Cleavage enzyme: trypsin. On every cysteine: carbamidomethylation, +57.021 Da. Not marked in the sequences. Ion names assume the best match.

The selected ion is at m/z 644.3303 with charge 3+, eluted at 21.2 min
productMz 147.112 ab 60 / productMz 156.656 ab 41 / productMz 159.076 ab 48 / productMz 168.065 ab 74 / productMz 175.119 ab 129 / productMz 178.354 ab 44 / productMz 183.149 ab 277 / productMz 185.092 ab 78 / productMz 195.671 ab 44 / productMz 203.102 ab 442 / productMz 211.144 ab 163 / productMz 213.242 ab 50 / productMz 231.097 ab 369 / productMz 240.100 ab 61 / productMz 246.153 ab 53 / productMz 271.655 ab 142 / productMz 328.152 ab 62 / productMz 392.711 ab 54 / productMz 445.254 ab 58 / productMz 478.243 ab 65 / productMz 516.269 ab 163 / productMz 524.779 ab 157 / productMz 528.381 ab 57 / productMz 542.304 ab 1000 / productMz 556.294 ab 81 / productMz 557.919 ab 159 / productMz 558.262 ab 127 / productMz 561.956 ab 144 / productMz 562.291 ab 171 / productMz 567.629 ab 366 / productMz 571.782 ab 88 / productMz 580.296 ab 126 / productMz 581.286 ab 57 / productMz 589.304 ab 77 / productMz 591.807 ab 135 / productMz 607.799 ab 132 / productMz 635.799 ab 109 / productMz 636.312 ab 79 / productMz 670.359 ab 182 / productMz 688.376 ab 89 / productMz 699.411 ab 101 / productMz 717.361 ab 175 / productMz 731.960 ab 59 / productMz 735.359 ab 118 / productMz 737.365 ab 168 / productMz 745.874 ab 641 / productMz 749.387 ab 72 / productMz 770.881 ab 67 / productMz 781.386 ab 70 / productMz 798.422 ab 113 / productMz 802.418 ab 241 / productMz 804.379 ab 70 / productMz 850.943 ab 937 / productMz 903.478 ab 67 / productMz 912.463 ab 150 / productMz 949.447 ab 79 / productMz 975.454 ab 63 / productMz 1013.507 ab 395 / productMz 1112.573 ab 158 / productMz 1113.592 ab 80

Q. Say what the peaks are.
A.
| m/z | ion |
|---|---|
| 175.119 | y1+ +R |
| 246.153 | y2+ +A |
| 445.254 | y4+ +QA |
| 542.304 | y5+ +P |
| 271.655 | y5++ |
| 670.359 | y6+ +Q |
| 798.422 | y7+ +Q |
| 912.463 | y8+ +N |
| 1013.507 | y9+ +T |
| 1112.573 | y10+ +V |
| 717.361 | y13++ +PSH |
| 745.874 | y14++ +G |
| 802.418 | y15++ +I |
| 850.943 | y16++ +P |
| 567.629 | y16+++ |
| 231.097 | b2+ +TE |
| 328.152 | b3+ +P |
| 781.386 | y7-NH3+ |
| 737.365 | y14-NH3++ |
| 735.359 | b14-NH3++ |
| 203.102 | a2+ |
| 183.149 | internal PI-CO |
| 185.092 | internal PS |
| 211.144 | internal PI |
| 589.304 | internal PIGPSH |
| 636.312 | internal PSHVTN |

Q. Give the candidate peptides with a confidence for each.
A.
  TEPIGPSHVTNQQPQAAR - 99%